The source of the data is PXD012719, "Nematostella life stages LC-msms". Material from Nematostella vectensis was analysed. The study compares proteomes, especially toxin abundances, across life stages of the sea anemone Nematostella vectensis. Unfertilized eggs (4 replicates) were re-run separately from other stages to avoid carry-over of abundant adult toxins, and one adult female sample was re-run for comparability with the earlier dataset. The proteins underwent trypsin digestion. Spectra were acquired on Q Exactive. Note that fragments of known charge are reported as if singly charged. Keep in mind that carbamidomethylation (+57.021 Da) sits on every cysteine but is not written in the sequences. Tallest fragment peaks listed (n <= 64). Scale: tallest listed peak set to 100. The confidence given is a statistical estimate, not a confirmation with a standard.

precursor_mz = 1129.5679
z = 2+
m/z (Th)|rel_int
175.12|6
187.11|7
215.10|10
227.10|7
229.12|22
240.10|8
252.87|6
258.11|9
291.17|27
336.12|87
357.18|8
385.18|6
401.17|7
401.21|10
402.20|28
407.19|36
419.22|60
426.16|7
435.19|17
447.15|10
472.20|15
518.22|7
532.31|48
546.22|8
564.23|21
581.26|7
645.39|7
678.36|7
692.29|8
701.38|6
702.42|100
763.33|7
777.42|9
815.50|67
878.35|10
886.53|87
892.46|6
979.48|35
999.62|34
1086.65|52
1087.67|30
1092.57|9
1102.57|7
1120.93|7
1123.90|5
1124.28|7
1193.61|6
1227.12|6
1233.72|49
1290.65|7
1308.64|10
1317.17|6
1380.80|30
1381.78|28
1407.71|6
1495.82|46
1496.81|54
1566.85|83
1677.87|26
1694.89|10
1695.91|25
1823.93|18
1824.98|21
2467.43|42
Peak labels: y3 +GSK 291.17 | y4 +Q 419.22 | y5 +I 532.31 | y6 +L 645.39 | y7 +G 702.42 | y8 +L 815.50 | y9 +A 886.53 | y10 +L 999.62 | y11 +S 1086.65 | y12 +F 1233.72 | y13 +F 1380.80 | y14 +N[Deamidated] 1495.82 | y15 +A 1566.85 | y16 +Q 1694.89 | y17 +E 1823.93 | b3 +YGD 336.12 | b4 +V 435.19 | b5 +E 564.23 | b6 +Q 692.29 | b7 +A 763.33 | b8 +N[Deamidated] 878.35 | y4-H2O 401.21 | y4-NH3 402.20 | y16-NH3 1677.87 | b5-H2O 546.22 | a4 407.19 | int. DV-CO 187.11 | int. DV 215.10 | int. VE 229.12 | int. EQ-H2O 240.10 | int. EQ 258.11 | int. VEQ 357.18 | int. GDVE 401.17 | int. DVEQ 472.20
Peptide: YGDVEQAN[Deamidated]FFSLALGLIQGSK (firm)
Calculated mass: 2257.1267 Da | Intensity explained: 73% | Bonds covered: 16 of 20 | From protein: NADH-ubiquinone oxidoreductase 75 kDa subunit, mitochondrial (NEMVEDRAFT_v1g226219, A7RI03) | Neutral mass: 2257.121 Da